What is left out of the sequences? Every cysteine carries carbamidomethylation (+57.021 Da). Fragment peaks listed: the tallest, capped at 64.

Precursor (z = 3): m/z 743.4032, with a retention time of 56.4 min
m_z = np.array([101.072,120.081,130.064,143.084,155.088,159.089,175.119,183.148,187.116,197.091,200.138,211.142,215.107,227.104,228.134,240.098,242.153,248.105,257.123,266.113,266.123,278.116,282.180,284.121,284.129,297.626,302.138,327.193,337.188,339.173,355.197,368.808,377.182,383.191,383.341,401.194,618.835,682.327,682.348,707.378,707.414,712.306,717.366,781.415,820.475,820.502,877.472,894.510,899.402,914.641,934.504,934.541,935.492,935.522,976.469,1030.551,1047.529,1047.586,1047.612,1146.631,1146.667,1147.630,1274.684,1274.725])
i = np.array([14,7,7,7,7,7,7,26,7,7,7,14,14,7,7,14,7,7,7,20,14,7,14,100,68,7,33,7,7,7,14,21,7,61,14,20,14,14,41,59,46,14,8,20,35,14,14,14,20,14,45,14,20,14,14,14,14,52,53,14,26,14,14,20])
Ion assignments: 175.12 = y1 +R, 707.38 = y6, 820.48 = y7 +I, 934.50 = y8 +N, 1047.59 = y9 +L, 1146.67 = y10 +V, 1274.73 = y11 +Q, 215.11 = b2 +[+42.0106]-AT, 302.14 = b3 +S, 401.19 = b4 +V, 1030.55 = y9-NH3, 197.09 = b2-H2O, 284.12 = b3-H2O, 383.19 = b4-H2O, 282.18 = internal PIA, 377.18 = internal NYV, 101.07 = imm(Q), 935.49 = y8+i, 935.52 = y8+i
First choice: [+42.0106]-ATSVPIASGQQVLNIGNYVVR (prob. 90%)
Modified residues: acetylation on the N-terminus; Monoisotopic mass: 2227.1961 Da; Intensity explained: 45%; Measured neutral mass: 2227.188 Da; Order not shown by the fragments: A1-T2, P5-Q10, G16-V20

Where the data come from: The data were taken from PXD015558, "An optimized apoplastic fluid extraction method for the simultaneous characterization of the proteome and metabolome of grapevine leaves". Taxonomy: Vitis vinifera. The sample: material: leaf apoplastic fluid; extract: apoplastic proteins, methanol/ammonium acetate precipitated, in-gel trypsin digest. Digestion was done with trypsin. Instrument = TripleTOF 6600.